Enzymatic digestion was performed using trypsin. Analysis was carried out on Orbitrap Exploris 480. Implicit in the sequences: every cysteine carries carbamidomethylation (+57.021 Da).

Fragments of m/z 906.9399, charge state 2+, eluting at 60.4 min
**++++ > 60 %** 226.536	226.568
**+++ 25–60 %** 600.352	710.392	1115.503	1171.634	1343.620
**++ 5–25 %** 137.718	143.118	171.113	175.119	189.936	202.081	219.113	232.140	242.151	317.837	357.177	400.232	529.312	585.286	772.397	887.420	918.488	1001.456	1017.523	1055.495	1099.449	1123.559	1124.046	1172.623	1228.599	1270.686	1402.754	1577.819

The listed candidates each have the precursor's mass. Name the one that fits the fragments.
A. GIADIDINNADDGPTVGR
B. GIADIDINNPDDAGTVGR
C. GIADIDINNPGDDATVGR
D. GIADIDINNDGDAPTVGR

Pick D, GIADIDINNDGDAPTVGR.

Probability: 0.99
Fragment ions:
mz,ion
175.12,y1
232.14,y2
529.31,y5
600.35,y6
772.40,y8
887.42,y9
1001.46,y10
1115.50,y11
1228.60,y12
1343.62,y13
171.11,b2
242.15,b3
357.18,b4
585.29,b6
143.12,a2